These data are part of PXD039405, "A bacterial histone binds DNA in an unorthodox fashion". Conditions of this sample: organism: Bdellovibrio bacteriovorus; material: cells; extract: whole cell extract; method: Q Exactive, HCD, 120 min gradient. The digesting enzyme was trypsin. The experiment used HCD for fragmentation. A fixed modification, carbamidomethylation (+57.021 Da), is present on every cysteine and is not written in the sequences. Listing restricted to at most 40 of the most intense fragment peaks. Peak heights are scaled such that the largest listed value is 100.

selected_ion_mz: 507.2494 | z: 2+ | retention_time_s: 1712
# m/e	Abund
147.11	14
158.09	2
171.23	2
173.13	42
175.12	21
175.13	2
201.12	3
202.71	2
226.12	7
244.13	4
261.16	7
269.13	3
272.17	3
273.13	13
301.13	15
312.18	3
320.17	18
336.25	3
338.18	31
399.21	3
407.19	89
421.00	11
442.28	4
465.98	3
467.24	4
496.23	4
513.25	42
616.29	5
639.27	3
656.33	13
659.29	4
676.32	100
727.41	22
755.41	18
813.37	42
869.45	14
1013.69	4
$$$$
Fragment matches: 676.32 = y5+, 407.19 = y6++, 813.37 = y6+, 173.13 = a2+, 513.25 = y4+, 338.18 = b3+, 175.12 = y1+, 320.17 = b3-H2O+, 301.13 = int. HY, 273.13 = int. HY-CO, 496.23 = y4-NH3+, 659.29 = y5-NH3+, 312.18 = y2+, 399.21 = y3+, 201.12 = b2+, 158.09 = y1-NH3+
Ranked matches:
1. SIHYNSHR, probability 0.99
Mods: none
Formula: C43H64N16O13
Explained intensity: 75%
Bonds covered: 6 of 7
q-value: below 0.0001
Observed mass: 1012.484 Da